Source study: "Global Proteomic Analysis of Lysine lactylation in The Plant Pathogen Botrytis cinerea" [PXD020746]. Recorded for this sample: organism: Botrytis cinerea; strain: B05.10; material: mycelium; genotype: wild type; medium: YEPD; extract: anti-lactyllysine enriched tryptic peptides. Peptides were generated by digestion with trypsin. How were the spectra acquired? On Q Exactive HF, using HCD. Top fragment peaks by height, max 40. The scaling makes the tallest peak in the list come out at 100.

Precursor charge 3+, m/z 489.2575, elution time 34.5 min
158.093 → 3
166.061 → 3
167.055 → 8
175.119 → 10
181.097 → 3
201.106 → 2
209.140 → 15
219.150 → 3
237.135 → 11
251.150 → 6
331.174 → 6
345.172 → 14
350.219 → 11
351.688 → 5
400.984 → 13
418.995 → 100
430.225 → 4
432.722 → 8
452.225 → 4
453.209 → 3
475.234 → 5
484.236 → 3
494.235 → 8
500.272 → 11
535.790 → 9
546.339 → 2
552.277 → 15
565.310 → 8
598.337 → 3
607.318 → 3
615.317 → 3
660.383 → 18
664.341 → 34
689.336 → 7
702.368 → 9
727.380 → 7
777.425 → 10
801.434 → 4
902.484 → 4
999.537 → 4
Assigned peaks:
* 158.093 = y1-NH3
* 175.119 = y1
* 209.140 = a2
* 237.135 = b2
* 345.172 = b6 2+
* 350.219 = b3
* 430.225 = b8 2+
* 453.209 = int. ISDH
* 494.235 = y4
* 552.277 = b5
* 607.318 = y5
* 615.317 = y11 2+
* 664.341 = y6
* 689.336 = b6
* 777.425 = y7
Best candidate: HVISDHLGIFGDR (prob. 99%)
Mods: none | Elemental formula: C65H100N20O19 | Monoisotopic mass: 1464.7474 Da | Error: +2.3 ppm | Share of listed intensity explained: 37% | Bonds covered: 8 of 12